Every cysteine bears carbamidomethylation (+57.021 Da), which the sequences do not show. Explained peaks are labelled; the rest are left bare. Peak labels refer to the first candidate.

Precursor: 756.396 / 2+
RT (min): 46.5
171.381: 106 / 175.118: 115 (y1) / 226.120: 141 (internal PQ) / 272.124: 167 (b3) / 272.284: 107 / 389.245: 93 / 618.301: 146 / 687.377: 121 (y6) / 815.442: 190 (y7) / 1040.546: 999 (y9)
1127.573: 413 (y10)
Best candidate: VGDLSPQQQEALAR 0.90
Chemical formula: C63H106N20O23
Monoisotopic mass: 1510.7740 Da
Explained intensity: 83%
Backbone bonds with an ion: 6 of 13
Organism: Homo sapiens
Stretches of unproven order: V1-D3, P6-Q7, Q9-A13

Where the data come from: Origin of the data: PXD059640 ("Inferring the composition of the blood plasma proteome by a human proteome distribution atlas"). Sample organism: Homo sapiens. Cleaved with trypsin. Instrument: Q Exactive (fragmentation by HCD).